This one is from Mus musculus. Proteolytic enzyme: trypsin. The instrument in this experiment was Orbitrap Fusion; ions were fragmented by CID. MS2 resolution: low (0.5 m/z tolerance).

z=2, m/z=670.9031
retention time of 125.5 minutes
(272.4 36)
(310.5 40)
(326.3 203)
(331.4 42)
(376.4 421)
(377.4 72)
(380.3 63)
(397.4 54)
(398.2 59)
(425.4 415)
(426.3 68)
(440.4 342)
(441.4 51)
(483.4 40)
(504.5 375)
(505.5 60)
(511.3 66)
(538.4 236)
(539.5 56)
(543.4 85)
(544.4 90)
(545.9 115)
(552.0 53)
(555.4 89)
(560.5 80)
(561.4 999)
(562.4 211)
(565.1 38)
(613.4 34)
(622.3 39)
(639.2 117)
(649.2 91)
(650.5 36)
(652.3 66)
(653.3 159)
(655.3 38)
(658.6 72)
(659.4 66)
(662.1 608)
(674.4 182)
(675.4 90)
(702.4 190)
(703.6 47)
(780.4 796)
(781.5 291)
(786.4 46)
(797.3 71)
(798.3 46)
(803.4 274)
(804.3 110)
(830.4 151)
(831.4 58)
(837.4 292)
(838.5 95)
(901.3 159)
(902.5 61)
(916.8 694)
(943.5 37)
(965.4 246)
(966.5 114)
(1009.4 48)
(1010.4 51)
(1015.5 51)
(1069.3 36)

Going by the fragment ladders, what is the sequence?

Precursor (2+) at m/z 670.9031: neutral mass 1339.792 Da.

With water plus a proton (19.018) as the starting point, the y ladder from the C-terminus reads:
y1 376.4: +357.4 = K(+229.16)
y2 504.5: +128.1 = Q
y3 561.4: +56.9 = G
y4 674.4: +113.0 = L/I
y5 803.4: +129.0 = E
y6 916.8: +113.4 = L/I
Subtracting the last y ion from MH+: 424.0 = an unresolved gap

b series from the N-terminal end, starting value H+ (1.007):
b(n) 326.3: +325.3 = an unresolved gap
b(n) 425.4: +99.1 = V
b(n) 538.4: +113.0 = L/I
b(n) 780.4: +242.0 = maybe E + L/I, or N + Q; order not shown
b(n) 837.4: +57.0 = G
b(n) 965.4: +128.0 = Q
How far from the last b ion to MH+ minus water? 357.4 = K(+229.16)

Result: (325.3 Da)VLELGQK(tmt), incomplete where a mass is shown. Mass does not tell L from I, so L stands for either.

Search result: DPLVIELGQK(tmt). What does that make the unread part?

325.3: DPL, 325.164 by calculation
The peptide's calculated mass is 1339.791 Da.

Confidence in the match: 99%
Peak assignments:
| m/z | ion |
|---|---|
| 326.3 | b3 |
| 376.4 | y1 |
| 377.4 | y1 isotope |
| 397.4 | a4 |
| 425.4 | b4 |
| 426.3 | b4 isotope |
| 504.5 | y2 |
| 505.5 | y2 isotope |
| 538.4 | b5 |
| 539.5 | b5 isotope |
| 543.4 | y3-H2O |
| 544.4 | y3-NH3 |
| 561.4 | y3 |
| 562.4 | y3 isotope |
| 565.1 | y8^2 |
| 613.4 | y9^2 |
| 662.1 | prec-H2O^2 |
| 674.4 | y4 |
| 675.4 | y4 isotope |
| 780.4 | b7 |
| 781.5 | b7 isotope |
| 803.4 | y5 |
| 804.3 | y5 isotope |
| 837.4 | b8 |
| 838.5 | b8 isotope |
| 916.8 | y6 |
| 965.4 | b9 |
| 966.5 | b9 isotope |